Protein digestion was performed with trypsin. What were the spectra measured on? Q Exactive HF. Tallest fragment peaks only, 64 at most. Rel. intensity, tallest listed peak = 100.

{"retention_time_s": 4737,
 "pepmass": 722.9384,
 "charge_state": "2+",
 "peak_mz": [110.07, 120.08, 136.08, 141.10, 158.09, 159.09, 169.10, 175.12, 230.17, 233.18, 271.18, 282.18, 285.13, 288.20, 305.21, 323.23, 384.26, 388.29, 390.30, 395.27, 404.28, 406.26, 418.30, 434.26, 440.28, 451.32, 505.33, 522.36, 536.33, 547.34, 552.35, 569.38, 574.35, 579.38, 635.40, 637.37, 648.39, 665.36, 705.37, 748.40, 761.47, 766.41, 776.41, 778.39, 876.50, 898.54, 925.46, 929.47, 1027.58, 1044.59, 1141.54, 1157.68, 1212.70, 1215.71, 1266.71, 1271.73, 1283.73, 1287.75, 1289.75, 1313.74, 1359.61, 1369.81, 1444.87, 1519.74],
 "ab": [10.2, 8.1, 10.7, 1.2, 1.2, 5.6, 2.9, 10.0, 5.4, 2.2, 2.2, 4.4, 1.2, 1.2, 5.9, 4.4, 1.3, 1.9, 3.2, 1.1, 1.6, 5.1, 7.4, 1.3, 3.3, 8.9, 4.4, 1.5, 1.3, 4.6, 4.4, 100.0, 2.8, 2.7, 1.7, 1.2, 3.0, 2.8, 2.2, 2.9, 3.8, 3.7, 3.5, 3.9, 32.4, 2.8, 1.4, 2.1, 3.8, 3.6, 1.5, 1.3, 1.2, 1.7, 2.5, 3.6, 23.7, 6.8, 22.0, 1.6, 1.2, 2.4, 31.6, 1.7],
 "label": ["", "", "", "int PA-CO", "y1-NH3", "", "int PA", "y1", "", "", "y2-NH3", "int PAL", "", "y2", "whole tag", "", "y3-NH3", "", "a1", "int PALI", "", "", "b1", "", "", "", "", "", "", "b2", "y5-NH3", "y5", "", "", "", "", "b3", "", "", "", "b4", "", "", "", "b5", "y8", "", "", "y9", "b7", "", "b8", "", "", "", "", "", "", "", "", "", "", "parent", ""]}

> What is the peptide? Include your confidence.
1. [TMTpro]-IETLDPALIR (confidence 99%)